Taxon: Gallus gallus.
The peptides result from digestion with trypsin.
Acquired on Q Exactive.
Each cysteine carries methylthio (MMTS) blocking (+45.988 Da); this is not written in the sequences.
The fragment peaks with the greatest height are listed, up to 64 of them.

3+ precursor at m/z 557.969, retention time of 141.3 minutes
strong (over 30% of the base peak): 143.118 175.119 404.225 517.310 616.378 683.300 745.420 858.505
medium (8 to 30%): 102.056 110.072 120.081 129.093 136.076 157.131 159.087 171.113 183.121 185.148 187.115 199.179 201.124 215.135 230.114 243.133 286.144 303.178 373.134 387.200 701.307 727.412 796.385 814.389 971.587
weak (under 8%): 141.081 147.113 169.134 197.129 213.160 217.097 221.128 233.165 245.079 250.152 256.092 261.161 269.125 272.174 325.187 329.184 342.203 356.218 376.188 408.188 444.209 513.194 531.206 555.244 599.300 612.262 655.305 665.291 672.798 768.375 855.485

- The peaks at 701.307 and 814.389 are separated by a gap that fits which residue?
  Observed 113.082, residue mass 113.084, matched to leucine or isoleucine (L/I).

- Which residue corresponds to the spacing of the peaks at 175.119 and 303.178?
  Gap of 128.059 observed, consistent with residue mass 128.059 for glutamine (Q).

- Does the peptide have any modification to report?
  No, none to report.

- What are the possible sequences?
    GLGTDEGAIIEVLTQR, 99%

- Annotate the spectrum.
  y1 at 175.119 | y2 at 303.178 | y3 at 404.225 | y4 at 517.310 | y5 at 616.378 | y6 at 745.420 | y7 at 858.505 | y8 at 971.587 | b2 at 171.113 | b4 at 329.184 | b5 at 444.209 | b8 at 701.307 | b9 at 814.389 | y3-NH3 at 387.200 | y4-H2O++ at 250.152 | y6-H2O at 727.412 | b6-H2O at 555.244 | b7-H2O at 612.262 | b8-H2O at 683.300 | b9-H2O at 796.385 | a2 at 143.118 | internal-VL at 213.160 | internal-TQ at 230.114 | internal-IE at 243.133 | internal-DE at 245.079 | internal-IEV at 342.203 | internal-IIE at 356.218 | internal-DEGA at 373.134 | imm(E) at 102.056

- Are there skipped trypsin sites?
  No missed sites.

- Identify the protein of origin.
  Annexin A6 (ANXA6, P51901), residues 376 to 391; the same sequence is also encoded elsewhere (other genes: 1).

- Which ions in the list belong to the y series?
  y1, y2, y3, y4, y5, y6, y7 and y8.